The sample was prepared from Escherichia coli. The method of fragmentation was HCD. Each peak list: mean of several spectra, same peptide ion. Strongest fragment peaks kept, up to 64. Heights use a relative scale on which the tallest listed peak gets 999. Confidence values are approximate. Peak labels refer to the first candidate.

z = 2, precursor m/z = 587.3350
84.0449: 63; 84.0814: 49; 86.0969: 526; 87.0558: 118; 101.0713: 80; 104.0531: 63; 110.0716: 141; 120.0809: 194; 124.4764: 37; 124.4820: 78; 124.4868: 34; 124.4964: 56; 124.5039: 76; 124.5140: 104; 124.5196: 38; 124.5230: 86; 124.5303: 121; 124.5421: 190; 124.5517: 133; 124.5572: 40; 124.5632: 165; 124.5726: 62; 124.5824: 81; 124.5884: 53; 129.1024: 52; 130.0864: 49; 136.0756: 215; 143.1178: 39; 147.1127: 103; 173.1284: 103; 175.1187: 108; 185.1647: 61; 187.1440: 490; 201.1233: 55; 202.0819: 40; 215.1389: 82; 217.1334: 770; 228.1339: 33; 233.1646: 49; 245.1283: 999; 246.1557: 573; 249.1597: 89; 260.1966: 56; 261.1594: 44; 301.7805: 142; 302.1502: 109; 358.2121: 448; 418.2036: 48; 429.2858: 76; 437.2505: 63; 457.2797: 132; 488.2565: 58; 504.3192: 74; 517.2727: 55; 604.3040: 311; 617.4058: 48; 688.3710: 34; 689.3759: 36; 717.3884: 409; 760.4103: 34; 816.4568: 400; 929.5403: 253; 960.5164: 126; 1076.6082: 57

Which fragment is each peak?
86.0969 [immonium L/I]; 120.0809 [immonium F]; 173.1284 [internal IS-CO]; 175.1187 [y1]; 201.1233 [internal IS]; 217.1334 [a2]; 233.1646 [internal FI-CO]; 245.1283 [b2]; 246.1557 [y2]; 261.1594 [internal FI]; 358.2121 [b3]; 418.2036 [y4]; 429.2858 [a4]; 457.2797 [b4]; 517.2727 [y5]; 604.3040 [y6]; 717.3884 [y7]; 816.4568 [y8]; 929.5403 [y9]; 1076.6082 [y10]

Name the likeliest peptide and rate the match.
PFIVISVGDAR
Estimated confidence: 99%

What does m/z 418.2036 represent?
The ion observed at m/z 418.2036 is y4. It represents the last 4 residues (GDAR), charge 1+.

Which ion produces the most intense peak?
mz=245.1283; ion=b2; description=the first 2 residues (PF), charge 1+

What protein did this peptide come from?
Inner membrane protein CreD (creD, P08369), residues 141 to 151.